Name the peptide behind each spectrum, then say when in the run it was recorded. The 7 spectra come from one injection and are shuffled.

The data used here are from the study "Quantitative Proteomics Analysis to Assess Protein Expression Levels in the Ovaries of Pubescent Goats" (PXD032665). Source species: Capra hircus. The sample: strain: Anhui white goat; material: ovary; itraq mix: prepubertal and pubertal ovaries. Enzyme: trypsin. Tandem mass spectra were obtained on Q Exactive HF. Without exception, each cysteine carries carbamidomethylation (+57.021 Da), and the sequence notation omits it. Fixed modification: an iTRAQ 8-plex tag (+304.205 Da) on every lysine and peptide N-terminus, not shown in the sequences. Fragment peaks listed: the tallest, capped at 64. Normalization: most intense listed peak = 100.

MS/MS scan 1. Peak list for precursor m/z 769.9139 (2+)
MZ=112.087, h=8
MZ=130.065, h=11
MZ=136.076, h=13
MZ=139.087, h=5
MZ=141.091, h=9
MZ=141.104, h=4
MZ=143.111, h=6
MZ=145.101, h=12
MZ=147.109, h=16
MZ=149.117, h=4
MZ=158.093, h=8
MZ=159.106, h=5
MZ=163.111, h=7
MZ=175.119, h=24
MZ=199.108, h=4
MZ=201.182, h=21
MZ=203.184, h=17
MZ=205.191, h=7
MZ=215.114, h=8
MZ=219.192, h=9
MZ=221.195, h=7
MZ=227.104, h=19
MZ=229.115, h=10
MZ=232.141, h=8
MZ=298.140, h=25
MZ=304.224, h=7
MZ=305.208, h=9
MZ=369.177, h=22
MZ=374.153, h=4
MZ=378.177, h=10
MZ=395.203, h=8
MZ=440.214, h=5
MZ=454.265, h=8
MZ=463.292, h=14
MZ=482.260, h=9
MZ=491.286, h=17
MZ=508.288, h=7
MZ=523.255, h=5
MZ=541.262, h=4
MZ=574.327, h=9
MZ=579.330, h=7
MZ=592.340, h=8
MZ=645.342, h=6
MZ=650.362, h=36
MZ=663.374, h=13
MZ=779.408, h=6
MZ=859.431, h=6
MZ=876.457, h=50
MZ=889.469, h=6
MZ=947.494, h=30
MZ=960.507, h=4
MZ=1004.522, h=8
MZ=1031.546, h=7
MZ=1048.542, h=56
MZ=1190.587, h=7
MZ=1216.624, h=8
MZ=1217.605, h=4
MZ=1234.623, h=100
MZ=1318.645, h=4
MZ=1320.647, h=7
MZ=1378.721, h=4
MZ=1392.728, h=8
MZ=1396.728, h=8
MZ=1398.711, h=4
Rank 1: WTAPEAALYGR
Confidence in the match: almost certain
What each peak is: 112.09 is imm(R-17), 136.08 is imm(Y), 158.09 is y_1-17, 175.12 is y_1, 199.11 is int. PE-28, 215.11 is y_2-17, 227.10 is int. PE, 232.14 is y_2, 298.14 is int. APE, 369.18 is int. APEA, 378.18 is y_3-17, 395.20 is y_3, 463.29 is a_1, 482.26 is int. PEAAL, 491.29 is b_1, 508.29 is y_4, 574.33 is b_2-18, 579.33 is y_5, 592.34 is b_2, 650.36 is y_6, 663.37 is b_3, 779.41 is y_7, 859.43 is y_8-17, 876.46 is y_8, 889.47 is b_5, 947.49 is y_9, 960.51 is b_6, 1031.55 is b_7, 1048.54 is y_10
Elution time: 43.8 minutes

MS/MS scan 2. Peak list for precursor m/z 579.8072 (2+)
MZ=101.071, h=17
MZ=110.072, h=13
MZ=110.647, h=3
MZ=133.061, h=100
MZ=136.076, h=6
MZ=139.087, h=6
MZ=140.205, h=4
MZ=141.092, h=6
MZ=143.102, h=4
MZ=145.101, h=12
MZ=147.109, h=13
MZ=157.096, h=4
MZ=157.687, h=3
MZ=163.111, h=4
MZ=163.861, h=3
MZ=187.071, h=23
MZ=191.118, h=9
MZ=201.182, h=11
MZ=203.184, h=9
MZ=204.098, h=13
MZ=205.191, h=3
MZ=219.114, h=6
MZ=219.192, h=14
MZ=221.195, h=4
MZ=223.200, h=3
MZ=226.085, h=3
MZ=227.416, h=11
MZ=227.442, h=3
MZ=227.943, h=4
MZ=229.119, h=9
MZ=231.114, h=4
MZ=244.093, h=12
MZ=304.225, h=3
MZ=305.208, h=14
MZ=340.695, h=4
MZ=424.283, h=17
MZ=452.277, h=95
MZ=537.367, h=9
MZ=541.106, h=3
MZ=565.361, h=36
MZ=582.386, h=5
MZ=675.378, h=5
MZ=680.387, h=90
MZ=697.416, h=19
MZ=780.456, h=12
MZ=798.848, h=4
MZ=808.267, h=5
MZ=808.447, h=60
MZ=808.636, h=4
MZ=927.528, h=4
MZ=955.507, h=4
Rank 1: FLDQFAN
Confidence in the match: almost certain
What each peak is: 101.07 is imm(Q), 133.06 is y_1, 187.07 is y_2-17, 204.10 is y_2, 244.09 is int. DQ, 305.21 is tag ion, 424.28 is a_1, 452.28 is b_1, 537.37 is a_2, 565.36 is b_2, 680.39 is b_3, 780.46 is a_4, 808.45 is b_4, 955.51 is b_5
Elution time: 53.5 minutes

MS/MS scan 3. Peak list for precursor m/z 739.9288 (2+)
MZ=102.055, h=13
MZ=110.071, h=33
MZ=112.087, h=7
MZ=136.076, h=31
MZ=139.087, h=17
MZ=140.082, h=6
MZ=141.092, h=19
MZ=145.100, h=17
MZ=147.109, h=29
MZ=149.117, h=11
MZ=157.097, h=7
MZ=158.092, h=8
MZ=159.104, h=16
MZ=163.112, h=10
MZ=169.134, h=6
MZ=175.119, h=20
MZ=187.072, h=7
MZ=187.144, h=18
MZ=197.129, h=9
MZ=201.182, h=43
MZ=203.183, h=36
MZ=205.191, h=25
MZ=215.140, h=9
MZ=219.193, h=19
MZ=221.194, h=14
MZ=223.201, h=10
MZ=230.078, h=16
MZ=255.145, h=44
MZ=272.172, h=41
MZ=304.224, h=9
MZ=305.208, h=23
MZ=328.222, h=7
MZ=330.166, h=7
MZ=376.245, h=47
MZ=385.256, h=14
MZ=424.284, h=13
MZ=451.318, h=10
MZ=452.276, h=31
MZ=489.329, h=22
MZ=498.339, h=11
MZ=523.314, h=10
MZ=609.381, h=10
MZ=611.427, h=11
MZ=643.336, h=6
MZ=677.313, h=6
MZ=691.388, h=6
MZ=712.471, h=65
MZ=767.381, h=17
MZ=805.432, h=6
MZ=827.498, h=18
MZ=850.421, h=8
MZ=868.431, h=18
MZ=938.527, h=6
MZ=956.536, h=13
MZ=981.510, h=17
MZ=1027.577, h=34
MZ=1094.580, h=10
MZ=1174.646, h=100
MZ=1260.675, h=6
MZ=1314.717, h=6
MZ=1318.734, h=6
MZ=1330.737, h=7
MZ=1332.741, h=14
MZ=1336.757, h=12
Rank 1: FAEDTLLLPR
Confidence in the match: almost certain
What each peak is: 102.06 is imm(E), 112.09 is imm(R-17), 158.09 is y_1-17, 175.12 is y_1, 255.15 is y_2-17, 272.17 is y_2, 328.22 is int. TLL, 330.17 is int. DTL, 385.26 is y_3, 424.28 is a_1, 452.28 is b_1, 498.34 is y_4, 523.31 is b_2, 611.43 is y_5, 712.47 is y_6, 767.38 is b_4, 827.50 is y_7, 850.42 is b_5-18, 868.43 is b_5, 938.53 is y_8-18, 956.54 is y_8, 981.51 is b_6, 1027.58 is y_9
Elution time: 52.0 minutes

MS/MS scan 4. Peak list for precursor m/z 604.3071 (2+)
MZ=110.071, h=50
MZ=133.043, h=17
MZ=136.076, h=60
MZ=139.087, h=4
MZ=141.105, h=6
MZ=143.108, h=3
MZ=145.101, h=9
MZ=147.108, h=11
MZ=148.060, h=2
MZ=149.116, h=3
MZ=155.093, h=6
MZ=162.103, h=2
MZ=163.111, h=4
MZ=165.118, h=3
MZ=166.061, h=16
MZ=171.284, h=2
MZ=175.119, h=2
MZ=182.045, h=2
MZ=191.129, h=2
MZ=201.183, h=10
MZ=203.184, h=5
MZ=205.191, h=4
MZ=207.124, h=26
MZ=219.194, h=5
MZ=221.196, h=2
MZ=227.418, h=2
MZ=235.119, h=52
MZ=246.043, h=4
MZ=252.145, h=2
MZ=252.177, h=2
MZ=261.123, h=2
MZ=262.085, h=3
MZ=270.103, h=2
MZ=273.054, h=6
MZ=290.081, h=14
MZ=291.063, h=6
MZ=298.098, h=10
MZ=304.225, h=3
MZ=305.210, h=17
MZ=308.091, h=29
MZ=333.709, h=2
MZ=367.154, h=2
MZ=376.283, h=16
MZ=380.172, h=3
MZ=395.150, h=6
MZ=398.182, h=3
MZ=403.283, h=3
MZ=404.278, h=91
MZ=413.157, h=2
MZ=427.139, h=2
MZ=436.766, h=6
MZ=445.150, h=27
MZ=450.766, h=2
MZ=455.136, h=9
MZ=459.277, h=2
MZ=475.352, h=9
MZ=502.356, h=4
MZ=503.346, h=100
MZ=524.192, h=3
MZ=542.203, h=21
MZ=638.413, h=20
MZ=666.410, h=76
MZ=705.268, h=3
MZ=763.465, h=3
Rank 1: VVYPHCE
Confidence in the match: almost certain
What each peak is: 110.07 is imm(H), 133.04 is imm(C(cam)), 136.08 is imm(Y), 148.06 is y_1, 207.12 is int. PH-28, 235.12 is int. PH, 261.12 is int. YP, 270.10 is int. HC-28, 290.08 is y_2-18, 298.10 is int. HC, 308.09 is y_2, 376.28 is a_1, 395.15 is int. PHC, 398.18 is int. YPH, 404.28 is b_1, 427.14 is y_3-18, 445.15 is y_3, 450.77 is b_5^2, 475.35 is a_2, 503.35 is b_2, 524.19 is y_4-18, 542.20 is y_4, 638.41 is a_3, 666.41 is b_3, 705.27 is y_5, 763.47 is b_4
Elution time: 28.9 minutes

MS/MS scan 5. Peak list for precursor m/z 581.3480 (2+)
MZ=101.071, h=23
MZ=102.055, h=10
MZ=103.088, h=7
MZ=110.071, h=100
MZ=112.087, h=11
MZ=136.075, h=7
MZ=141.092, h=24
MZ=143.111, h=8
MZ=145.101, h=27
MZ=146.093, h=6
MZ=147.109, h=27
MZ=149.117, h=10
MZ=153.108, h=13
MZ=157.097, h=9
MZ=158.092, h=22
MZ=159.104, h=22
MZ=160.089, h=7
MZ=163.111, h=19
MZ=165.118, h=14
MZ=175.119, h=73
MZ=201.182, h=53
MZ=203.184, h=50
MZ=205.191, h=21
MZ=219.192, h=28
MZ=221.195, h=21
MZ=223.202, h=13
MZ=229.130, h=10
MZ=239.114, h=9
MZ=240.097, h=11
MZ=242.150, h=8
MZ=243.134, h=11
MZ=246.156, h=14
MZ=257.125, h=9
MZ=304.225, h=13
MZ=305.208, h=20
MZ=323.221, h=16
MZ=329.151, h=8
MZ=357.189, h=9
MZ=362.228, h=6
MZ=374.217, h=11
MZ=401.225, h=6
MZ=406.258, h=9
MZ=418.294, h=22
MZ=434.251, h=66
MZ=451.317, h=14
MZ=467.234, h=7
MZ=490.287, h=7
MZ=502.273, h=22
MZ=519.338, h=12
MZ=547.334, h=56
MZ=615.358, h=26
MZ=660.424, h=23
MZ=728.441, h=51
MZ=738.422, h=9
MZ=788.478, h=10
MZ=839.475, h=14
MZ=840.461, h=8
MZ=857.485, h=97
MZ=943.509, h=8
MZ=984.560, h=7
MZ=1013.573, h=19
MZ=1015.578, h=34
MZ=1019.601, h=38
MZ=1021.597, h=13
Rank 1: ELIQQAR
Confidence in the match: almost certain
What each peak is: 101.07 is imm(Q), 102.06 is imm(E), 112.09 is imm(R-17), 158.09 is y_1-17, 175.12 is y_1, 229.13 is y_2-17, 246.16 is y_2, 357.19 is y_3-17, 374.22 is y_3, 406.26 is a_1, 434.25 is b_1, 502.27 is y_4, 547.33 is b_2, 615.36 is y_5, 660.42 is b_3, 728.44 is y_6, 788.48 is b_4
Elution time: 29.1 minutes

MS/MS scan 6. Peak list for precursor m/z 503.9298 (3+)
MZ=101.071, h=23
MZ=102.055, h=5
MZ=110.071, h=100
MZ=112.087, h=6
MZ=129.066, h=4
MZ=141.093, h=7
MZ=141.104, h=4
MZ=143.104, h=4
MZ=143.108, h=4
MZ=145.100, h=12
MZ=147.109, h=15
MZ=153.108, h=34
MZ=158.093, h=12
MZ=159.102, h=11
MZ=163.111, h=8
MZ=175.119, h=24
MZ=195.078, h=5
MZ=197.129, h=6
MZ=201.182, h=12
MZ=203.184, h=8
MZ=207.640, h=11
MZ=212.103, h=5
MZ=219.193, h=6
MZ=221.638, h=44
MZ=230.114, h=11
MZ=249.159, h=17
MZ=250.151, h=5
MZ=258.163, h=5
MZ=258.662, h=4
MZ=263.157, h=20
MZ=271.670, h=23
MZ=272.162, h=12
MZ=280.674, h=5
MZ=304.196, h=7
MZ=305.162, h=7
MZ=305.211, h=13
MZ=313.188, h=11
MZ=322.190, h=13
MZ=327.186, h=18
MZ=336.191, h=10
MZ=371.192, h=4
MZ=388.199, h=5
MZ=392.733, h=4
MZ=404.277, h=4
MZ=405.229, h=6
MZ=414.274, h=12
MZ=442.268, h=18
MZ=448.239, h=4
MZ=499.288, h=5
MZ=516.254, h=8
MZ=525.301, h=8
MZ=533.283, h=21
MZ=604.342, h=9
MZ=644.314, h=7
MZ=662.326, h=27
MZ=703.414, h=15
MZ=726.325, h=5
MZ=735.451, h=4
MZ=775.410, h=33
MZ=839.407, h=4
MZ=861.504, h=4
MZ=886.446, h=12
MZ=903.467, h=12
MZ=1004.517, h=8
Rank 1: HTQLEQM(+15.99)FR
Confidence in the match: almost certain
What each peak is: 101.07 is imm(Q), 102.06 is imm(E), 110.07 is imm(H), 112.09 is imm(R-17), 158.09 is y_1-17, 175.12 is y_1, 221.64 is b_1^2, 263.16 is b_2-18^2, 272.16 is b_2^2, 305.16 is y_2-17, 305.21 is tag ion, 322.19 is y_2, 327.19 is b_3-18^2, 336.19 is b_3^2, 371.19 is int. QLE, 392.73 is b_4^2, 414.27 is a_1, 442.27 is b_1, 525.30 is b_2-18, 533.28 is y_4-64, 662.33 is y_5-64, 726.33 is y_5, 775.41 is y_6-64, 839.41 is y_6, 903.47 is y_7-64, 1004.52 is y_8-64
Elution time: 26.6 minutes

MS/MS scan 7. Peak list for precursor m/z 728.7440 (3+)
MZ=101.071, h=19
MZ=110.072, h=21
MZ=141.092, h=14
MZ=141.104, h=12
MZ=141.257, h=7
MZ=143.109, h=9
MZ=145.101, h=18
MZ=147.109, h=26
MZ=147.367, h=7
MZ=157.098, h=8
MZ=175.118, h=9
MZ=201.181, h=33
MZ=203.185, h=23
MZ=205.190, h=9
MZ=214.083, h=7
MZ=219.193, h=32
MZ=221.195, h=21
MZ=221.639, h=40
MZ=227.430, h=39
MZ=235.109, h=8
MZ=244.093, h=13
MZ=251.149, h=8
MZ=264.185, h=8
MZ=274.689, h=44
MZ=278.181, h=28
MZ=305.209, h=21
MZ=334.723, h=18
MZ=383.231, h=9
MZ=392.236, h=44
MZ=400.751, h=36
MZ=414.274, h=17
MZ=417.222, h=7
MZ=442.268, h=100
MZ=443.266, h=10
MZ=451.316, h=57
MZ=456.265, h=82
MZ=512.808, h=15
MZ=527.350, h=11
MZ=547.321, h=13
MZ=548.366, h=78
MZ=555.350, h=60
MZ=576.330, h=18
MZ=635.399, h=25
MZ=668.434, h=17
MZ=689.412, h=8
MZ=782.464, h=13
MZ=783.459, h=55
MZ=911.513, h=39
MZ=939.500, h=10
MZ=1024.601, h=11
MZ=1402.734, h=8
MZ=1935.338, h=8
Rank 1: HIIDQLSSGFFSPK
Confidence in the match: almost certain
What each peak is: 101.07 is imm(Q), 110.07 is imm(H), 221.64 is b_1^2, 235.11 is int. FS, 244.09 is int. DQ, 274.69 is y_2^2, 278.18 is b_2^2, 305.21 is tag ion, 334.72 is b_3^2, 383.23 is b_4-18^2, 392.24 is b_4^2, 414.27 is a_1, 442.27 is b_1, 451.32 is y_1, 456.27 is b_5^2, 512.81 is b_6^2, 527.35 is a_2, 547.32 is b_7-18^2, 548.37 is y_2, 555.35 is b_2, 635.40 is y_3, 668.43 is b_3, 782.46 is y_4, 783.46 is b_4, 911.51 is b_5, 1024.60 is b_6, 1402.73 is b_10
Elution time: 49.3 minutes